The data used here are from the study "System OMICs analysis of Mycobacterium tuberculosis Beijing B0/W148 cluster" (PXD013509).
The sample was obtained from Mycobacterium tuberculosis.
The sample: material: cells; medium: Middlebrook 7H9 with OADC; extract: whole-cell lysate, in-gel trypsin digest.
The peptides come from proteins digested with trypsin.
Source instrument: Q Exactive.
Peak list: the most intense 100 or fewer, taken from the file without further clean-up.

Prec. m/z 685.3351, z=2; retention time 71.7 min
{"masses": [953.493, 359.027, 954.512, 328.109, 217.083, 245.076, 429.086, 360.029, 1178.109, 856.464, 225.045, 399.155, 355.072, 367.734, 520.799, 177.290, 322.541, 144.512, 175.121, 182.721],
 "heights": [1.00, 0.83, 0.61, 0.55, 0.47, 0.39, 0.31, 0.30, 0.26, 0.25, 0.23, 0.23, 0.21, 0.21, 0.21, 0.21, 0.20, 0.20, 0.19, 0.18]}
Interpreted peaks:
| m/z | ion |
|---|---|
| 175.121 | y1 |
| 217.083 | a2 |
| 245.076 | b2 |
| 328.109 | b3-H2O |
| 399.155 | b4-H2O |
| 856.464 | y6 |
| 953.493 | y7 |
Peptide candidates: {"DETAPLLEYYR": "90%"}
Calculated monoisotopic mass: 1368.6561 Da; Mass error: -0.4 ppm; Bond coverage: 4 of 10; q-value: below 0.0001; Protein match: Adenylate kinase (adk, P9WKF5)